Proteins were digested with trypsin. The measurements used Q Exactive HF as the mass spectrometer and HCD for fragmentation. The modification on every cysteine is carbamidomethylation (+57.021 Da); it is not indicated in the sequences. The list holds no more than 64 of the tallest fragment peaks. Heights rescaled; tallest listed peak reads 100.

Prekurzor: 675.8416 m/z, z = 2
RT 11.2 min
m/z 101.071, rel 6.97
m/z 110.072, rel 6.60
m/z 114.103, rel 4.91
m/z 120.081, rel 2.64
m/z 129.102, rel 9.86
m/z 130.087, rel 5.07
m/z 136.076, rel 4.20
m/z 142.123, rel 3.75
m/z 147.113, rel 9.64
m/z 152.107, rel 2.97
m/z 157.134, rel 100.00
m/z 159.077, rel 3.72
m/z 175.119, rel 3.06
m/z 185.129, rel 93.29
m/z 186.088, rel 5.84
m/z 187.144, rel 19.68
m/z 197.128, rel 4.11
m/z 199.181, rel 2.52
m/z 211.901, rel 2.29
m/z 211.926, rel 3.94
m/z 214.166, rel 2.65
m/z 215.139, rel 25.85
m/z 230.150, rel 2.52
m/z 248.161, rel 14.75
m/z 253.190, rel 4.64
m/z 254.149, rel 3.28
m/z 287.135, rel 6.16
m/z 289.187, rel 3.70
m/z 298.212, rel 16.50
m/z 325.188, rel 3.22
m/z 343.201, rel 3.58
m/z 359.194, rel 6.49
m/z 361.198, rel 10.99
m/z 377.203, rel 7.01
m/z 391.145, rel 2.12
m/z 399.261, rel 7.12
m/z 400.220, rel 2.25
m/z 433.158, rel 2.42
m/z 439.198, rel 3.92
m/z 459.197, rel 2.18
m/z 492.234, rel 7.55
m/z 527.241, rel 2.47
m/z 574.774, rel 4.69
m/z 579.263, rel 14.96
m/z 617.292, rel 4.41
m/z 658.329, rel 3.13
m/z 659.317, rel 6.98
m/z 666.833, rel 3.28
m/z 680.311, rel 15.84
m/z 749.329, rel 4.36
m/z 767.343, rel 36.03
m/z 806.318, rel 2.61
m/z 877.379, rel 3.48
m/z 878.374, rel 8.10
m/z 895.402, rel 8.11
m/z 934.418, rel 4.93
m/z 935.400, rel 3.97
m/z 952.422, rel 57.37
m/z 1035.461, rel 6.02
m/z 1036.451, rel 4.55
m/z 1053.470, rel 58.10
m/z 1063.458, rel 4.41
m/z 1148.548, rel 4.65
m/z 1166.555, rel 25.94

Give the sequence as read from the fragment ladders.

From precursor m/z 675.8416 and charge 2+, the neutral mass comes to 1349.669 Da.

y series | from C-terminus | start H2O + H+ (19.018):
y1 147.113: +128.095 = K
y2 248.161: +101.048 = T
y3 377.203: +129.042 = E
y4 492.234: +115.031 = D
y5 579.263: +87.029 = S
y6 680.311: +101.048 = T
y7 767.343: +87.032 = S
y8 895.402: +128.059 = Q
y9 952.422: +57.020 = G
y10 1053.470: +101.048 = T
y11 1166.555: +113.085 = L/I
End of the y ladder to MH+: 184.12 = possibly A + L/I (order not shown)

Take a proton (1.007) as the start and read the b series from the N-terminus:
b2 185.129: +184.122 = possibly A + L/I (order not shown)
b3 298.212: +113.083 = L/I
b4 399.261: +101.049 = T

So far the sequence reads {184.122}LTGQSTSDETK, with masses in place of the unread parts. L is written for L/I.

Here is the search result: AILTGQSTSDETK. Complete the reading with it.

184.122 Da is AI, whose residues add up to 184.121.
Its calculated mass is 1349.667 Da, and the precursor gives 1349.669.

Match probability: 99%
Fragment matches: 101.071 (imm Q), 129.102 (y1-H2O), 130.087 (y1-NH3), 147.113 (y1), 157.134 (a2), 159.077 (internal TG), 185.129 (b2), 186.088 (internal GQ), 187.144 (internal LT-CO), 197.128 (internal LT-H2O), 215.139 (internal LT), 230.150 (y2-H2O), 248.161 (y2), 287.135 (internal TGQ), 298.212 (b3), 359.194 (y3-H2O), 377.203 (y3), 391.145 (internal STSD), 399.261 (b4), 400.220 (internal LTGQ), 433.158 (internal TSDE), 439.198 (y8-H2O 2+), 492.234 (y4), 527.241 (y10 2+), 574.774 (y11-H2O 2+), 579.263 (y5), 666.833 (p-H2O 2+), 680.311 (y6), 749.329 (y7-H2O), 767.343 (y7), 878.374 (y8-NH3), 895.402 (y8), 934.418 (y9-H2O), 935.400 (y9-NH3), 952.422 (y9), 1035.461 (y10-H2O), 1036.451 (y10-NH3), 1053.470 (y10), 1148.548 (y11-H2O), 1166.555 (y11)